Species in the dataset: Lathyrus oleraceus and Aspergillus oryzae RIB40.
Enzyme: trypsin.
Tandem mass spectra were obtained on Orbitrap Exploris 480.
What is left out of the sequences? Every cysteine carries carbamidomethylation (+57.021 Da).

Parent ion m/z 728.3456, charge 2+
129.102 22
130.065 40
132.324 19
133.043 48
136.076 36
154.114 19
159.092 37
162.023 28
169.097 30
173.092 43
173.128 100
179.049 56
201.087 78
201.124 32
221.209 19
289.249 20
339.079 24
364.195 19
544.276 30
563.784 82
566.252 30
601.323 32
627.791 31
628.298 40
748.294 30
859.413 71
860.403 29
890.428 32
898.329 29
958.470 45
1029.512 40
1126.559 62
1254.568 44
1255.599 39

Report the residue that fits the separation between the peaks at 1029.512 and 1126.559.
Gap 97.047: proline (P), residue mass 97.053.

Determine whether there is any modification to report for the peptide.
No.

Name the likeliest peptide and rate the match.
AEEPAVEEPVEEK (prob. 99%)

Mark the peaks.
m/z 563.78: y10 2+
m/z 201.09: b2
m/z 859.41: y7
m/z 1126.56: y10
m/z 958.47: y8
m/z 173.09: a2
m/z 1029.51: y9
m/z 628.30: y11 2+
m/z 1255.60: y11
m/z 601.32: y5
m/z 129.10: y1-H2O

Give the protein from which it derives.
DNA, SC102 (AO090102000117, Q2UB42, Aspergillus oryzae), residues 481 to 493.

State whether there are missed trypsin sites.
No.

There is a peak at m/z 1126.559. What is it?
Assignment for m/z 1126.559: y10, i.e. the last 10 residues (PAVEEPVEEK), charge 1+.

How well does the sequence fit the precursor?
Taking 728.3461 as the calculated m/z, the error equals -0.7 ppm.